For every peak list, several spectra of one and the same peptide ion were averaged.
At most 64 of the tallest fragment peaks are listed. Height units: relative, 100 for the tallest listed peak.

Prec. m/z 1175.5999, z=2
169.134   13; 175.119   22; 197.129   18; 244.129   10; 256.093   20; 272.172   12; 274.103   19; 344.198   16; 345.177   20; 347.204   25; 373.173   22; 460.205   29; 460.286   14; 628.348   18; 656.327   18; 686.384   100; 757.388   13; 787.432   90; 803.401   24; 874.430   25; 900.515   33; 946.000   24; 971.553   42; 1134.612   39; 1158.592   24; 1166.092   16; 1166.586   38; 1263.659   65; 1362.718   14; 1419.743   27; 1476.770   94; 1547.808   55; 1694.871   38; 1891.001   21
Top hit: DTGVSPVFAGGVEYAITPEIATR [high]
Modified residues: none | Elemental formula: C105H164N26O35 | Explained intensity: 92% | Protein match: Outer membrane protein A (ompA, P0A910) | Residues: 137-159 | Protein's organism: Escherichia coli | Order not shown by the fragments: D1-G3, P6-V7, P18-E19, A21-T22
What each peak is:
175.119 → y1
347.204 → y3
460.286 → y4
686.384 → y6
787.432 → y7
900.515 → y8
971.553 → y9
1134.612 → y10
1263.659 → y11
1362.718 → y12
1419.743 → y13
1476.770 → y14
1547.808 → y15
1694.871 → y16
1891.001 → y18
946.000 → y18 2+
274.103 → b3
373.173 → b4
460.205 → b5
656.327 → b7
803.401 → b8
874.430 → b9
256.093 → b3-H2O
345.177 → a4
1166.586 → prec-H2O 2+
169.134 → internal-PV-CO
197.129 → internal-PV
244.129 → internal-GVS
344.198 → internal-PVF

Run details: Taxonomy: Escherichia coli. The technique used to fragment the peptides was HCD.